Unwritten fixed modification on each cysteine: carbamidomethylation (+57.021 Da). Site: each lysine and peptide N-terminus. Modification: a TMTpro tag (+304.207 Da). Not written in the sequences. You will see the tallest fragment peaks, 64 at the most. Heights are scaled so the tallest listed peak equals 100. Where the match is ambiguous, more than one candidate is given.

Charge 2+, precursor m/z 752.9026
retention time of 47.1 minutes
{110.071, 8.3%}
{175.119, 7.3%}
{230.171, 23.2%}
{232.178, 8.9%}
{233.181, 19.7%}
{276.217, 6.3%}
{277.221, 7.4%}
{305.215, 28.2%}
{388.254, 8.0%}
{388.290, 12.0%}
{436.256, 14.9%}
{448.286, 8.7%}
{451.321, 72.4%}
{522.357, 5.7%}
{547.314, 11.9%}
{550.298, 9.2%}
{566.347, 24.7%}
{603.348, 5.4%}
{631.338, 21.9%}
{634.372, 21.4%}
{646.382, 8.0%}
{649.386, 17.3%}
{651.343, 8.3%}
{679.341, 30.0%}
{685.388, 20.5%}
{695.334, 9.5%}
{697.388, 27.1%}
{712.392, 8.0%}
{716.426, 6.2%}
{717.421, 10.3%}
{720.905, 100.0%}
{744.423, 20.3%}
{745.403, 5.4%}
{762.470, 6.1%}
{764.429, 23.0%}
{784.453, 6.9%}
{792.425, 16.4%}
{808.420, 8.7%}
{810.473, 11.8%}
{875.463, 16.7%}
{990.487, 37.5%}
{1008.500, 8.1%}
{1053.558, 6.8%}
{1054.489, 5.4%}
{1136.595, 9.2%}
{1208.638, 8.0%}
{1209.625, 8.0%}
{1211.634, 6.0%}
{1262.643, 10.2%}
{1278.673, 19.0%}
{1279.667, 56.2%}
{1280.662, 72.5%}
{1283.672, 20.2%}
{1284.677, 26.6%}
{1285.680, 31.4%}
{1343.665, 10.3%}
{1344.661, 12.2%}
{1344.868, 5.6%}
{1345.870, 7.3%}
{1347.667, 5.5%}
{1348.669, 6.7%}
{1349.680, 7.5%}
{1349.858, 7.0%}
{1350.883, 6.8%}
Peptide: M[+15.9949]NEIMDK - low, 60%; alternatively MNEIM[+15.9949]DK - low, 40%
The doubt is over which residue is modified.
Protein: BRCA2 and CDKN1A-interacting protein (BCCIP, Q9P287)
Protein positions: 301-307
Assigned peaks (best match): p-CH4SO(2+) at 720.91; y1 at 451.32; b6-CH4SO at 990.49; tag ion at 305.22; y3 at 697.39; y2 at 566.35; b3-CH4SO at 631.34; b4-CH4SO at 744.42; b5-CH4SO at 875.46; y4 at 810.47; b3 at 695.33; b4 at 808.42; y6 at 1053.56; b6 at 1054.49

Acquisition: Source organism: Homo sapiens. Sample conditions: material: cells. Cleaved with trypsin. Precursor fragmentation: HCD.